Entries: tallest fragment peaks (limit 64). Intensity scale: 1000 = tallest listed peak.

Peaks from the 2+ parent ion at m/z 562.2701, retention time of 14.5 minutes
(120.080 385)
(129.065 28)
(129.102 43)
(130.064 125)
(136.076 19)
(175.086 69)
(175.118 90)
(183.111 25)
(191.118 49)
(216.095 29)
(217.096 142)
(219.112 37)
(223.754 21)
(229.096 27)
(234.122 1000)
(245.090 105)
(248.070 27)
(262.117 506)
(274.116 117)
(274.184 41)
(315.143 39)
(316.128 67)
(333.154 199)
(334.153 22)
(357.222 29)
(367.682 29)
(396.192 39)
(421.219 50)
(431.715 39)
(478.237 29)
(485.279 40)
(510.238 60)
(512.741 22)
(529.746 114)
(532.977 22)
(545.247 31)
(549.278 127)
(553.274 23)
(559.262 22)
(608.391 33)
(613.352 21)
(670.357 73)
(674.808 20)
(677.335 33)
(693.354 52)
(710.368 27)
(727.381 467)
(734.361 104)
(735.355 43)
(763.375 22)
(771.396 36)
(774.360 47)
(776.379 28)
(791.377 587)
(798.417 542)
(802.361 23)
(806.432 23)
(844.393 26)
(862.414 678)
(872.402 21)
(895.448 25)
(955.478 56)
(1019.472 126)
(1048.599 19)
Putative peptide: NFAGGQQM(+15.99)VR - 99%
Modified residues: oxidation on M8; Formula: C46H74N16O15S; Matched intensity: 77%; Backbone bonds with an ion: 8 of 9; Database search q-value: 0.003; Observed mass: 1122.526 Da; Order not fixed by the main ion series: N1-F2
Fragment annotation: 175.118: y1, 274.184: y2, 421.219: y3, 549.278: y4, 677.335: y5, 734.361: y6, 367.682: y6²⁺, 791.377: y7, 396.192: y7²⁺, 862.414: y8, 431.715: y8²⁺, 262.117: b2, 333.154: b3, 357.222: y3-CH4SO, 485.279: y4-CH4SO, 670.357: y6-CH4SO, 727.381: y7-CH4SO, 798.417: y8-CH4SO, 245.090: b2-NH3, 315.143: b3-H2O, 316.128: b3-NH3, 234.122: a2, 129.065: AG internal, 191.118: FA-CO internal, 219.112: FA internal, 120.080: imm(F)

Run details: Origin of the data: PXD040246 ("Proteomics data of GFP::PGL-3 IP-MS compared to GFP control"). Species sampled: Caenorhabditis elegans. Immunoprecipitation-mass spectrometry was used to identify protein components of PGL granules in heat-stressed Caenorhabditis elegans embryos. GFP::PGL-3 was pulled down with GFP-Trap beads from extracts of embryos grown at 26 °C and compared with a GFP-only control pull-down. The protease here was trypsin. Run on Orbitrap Exploris 480, fragmented with HCD.